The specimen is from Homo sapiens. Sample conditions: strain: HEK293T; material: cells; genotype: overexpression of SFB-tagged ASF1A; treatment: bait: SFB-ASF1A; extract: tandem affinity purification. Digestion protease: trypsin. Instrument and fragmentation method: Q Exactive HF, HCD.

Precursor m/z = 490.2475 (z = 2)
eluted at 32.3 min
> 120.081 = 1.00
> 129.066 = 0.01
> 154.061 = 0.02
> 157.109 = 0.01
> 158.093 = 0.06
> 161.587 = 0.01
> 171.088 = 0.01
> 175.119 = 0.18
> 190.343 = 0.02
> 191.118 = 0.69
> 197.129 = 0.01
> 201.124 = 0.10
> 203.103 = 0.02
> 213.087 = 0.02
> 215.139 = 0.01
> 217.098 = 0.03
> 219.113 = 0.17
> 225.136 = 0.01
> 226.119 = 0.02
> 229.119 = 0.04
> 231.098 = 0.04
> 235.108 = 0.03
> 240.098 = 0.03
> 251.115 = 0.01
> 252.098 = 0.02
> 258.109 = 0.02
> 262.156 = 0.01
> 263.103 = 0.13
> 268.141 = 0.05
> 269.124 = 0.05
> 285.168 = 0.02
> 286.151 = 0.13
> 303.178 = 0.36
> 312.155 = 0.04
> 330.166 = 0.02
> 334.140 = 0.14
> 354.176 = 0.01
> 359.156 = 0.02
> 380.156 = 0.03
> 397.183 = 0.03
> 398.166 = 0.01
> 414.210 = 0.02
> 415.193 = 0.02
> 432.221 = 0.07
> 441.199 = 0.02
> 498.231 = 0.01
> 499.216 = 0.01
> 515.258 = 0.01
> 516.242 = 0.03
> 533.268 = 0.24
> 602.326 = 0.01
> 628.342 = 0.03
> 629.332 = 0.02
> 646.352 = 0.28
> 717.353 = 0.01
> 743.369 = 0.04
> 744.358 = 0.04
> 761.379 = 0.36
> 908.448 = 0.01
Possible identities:
1) AFDLTEQR [99%]
Molecular formula: C42H66N12O15
Matched intensity: 91%
Backbone bonds with an ion: 7 of 7
From protein: Serine/threonine-protein kinase tousled-like 2 (TLK2, Q86UE8)
Peak annotations: [(120.08, "imm. F"), (157.11, "y(1)-H2O"), (158.09, "y(1)-NH3"), (175.12, "y(1)"), (191.12, "a(2)"), (197.13, "internal-LT-H2O"), (201.12, "internal-DL-CO"), (203.10, "internal-TE-CO"), (213.09, "internal-TE-H2O"), (215.14, "internal-LT"), (219.11, "b(2)"), (229.12, "internal-DL"), (231.10, "internal-TE"), (235.11, "internal-FD-CO"), (240.10, "internal-EQ-H2O"), (258.11, "internal-EQ"), (263.10, "internal-FD"), (285.17, "y(2)-H2O"), (286.15, "y(2)-NH3"), (303.18, "y(2)"), (312.16, "internal-DLT-H2O"), (330.17, "internal-DLT"), (334.14, "b(3)"), (359.16, "internal-TEQ"), (414.21, "y(3)-H2O"), (415.19, "y(3)-NH3"), (432.22, "y(3)"), (515.26, "y(4)-H2O"), (516.24, "y(4)-NH3"), (533.27, "y(4)"), (628.34, "y(5)-H2O"), (629.33, "y(5)-NH3"), (646.35, "y(5)"), (743.37, "y(6)-H2O"), (744.36, "y(6)-NH3"), (761.38, "y(6)"), (908.45, "y(7)")]